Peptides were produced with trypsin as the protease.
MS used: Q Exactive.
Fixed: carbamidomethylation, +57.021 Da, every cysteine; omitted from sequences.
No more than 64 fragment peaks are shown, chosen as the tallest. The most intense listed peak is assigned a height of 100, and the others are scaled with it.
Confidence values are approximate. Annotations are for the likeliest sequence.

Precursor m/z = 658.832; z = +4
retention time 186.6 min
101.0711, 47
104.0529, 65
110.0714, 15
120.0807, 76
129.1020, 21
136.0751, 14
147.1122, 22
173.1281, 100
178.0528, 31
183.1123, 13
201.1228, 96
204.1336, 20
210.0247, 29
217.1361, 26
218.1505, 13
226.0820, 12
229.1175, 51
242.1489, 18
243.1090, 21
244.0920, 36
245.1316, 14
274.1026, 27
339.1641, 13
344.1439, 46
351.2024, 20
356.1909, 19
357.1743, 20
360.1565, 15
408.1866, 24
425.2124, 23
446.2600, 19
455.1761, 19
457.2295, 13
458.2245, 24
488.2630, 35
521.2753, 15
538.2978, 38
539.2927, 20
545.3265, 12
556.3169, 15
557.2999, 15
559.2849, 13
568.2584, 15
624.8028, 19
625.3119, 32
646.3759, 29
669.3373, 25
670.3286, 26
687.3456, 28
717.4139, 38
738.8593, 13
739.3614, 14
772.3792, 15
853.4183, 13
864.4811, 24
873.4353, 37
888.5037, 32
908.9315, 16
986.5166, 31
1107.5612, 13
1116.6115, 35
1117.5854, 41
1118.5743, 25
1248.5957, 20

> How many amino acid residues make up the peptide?
22 residues long.

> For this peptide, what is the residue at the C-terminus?
It is lysine (K).

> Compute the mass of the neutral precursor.
The value is 2631.299 Da, the product of (m/z − 1.00728) and 4.

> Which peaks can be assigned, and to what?
147.1122 is y1+ +K; 204.1336 is y2+ +G; 351.2024 is y3+ +F; 488.2630 is y4+ +H; 625.3119 is y5+ +H; 772.3792 is y6+ +F; 873.4353 is y7+ +T; 986.5166 is y8+ +L; 559.2849 is y9++ +M; 1248.5957 is y10+ +M; 624.8028 is y10++; 738.8593 is y12++ +DI; 243.1090 is b2+ +QN; 356.1909 is b3+ +L; 687.3456 is b6+ +SIM; 129.1020 is y1-H2O+; 226.0820 is b2-NH3+; 339.1641 is b3-NH3+; 425.2124 is b4-H2O+; 538.2978 is b5-H2O+; 669.3373 is b6-H2O+; 670.3286 is b6-NH3+; 101.0711 is a1+; 173.1281 is int. LS-CO; 183.1123 is int. LS-H2O; 201.1228 is int. LS; 217.1361 is int. IM-CO; 229.1175 is int. DL; 242.1489 is int. IQ; 244.0920 is int. QD; 245.1316 is int. IM; 344.1439 is int. DLD; 357.1743 is int. IQD; 360.1565 is int. DIM; 457.2295 is int. DLDI; 104.0529 is M immonium; 110.0714 is H immonium; 120.0807 is F immonium; 739.3614 is y12++ 13C

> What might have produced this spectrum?
QNLSIMIQDLDIMMLTFHHFGK, probability 0.99

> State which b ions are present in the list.
b2, b3 and b6.

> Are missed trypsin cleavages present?
The peptide contains none.

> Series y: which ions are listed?
y1, y2, y3, y4, y5, y6, y7, y8, y9, y10 and y12.